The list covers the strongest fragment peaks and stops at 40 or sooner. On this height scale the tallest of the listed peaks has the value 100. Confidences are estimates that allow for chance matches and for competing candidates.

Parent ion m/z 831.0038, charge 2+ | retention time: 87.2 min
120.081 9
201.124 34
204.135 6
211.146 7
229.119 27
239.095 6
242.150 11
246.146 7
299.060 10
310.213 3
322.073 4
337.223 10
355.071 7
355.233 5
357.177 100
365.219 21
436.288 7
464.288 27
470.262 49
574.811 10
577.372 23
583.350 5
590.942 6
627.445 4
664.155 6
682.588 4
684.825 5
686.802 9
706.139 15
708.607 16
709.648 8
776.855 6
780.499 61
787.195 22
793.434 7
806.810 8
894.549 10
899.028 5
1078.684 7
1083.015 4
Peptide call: DIQLILANPGPLVIGK - 90%
Mods: none
Molecular formula: C77H133N19O21
Monoisotopic mass: 1659.9923 Da
Precursor error: +0.4 ppm
Share of listed intensity explained: 66%
Bonds covered: 7 of 15
Measured neutral mass: 1659.993 Da
Stretches of unproven order: D1-I2, L6-A7, P9-I14, G15-K16
Fragment annotation: 201.124 a2+; 204.135 y2+; 211.146 int PL; 229.119 b2+; 242.150 int IQ; 310.213 int PLV; 355.233 int IQL; 357.177 b3+; 365.219 int PGPL; 464.288 int PGPLV; 470.262 b4+; 577.372 int PGPLVI; 583.350 b5+; 780.499 y8+; 894.549 y9+

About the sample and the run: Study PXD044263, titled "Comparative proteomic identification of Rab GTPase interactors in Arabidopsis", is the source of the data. Derived from Arabidopsis thaliana. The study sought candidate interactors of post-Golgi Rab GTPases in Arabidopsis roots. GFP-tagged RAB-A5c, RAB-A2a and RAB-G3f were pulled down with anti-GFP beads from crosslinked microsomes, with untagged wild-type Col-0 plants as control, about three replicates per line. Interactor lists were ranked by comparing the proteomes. Recorded for this sample: strain: Col-0; material: roots; treatment: naphthyl acetic acid; dose: 5 µM; time: 3 days after treatment (17 days growth); medium: 0.3x Murashige and Skoog, 1% sucrose, liquid; extract: anti-GFP co-immunoprecipitation of crosslinked microsomes. The protein sample was treated with trypsin for digestion. Acquisition instrument: Q Exactive.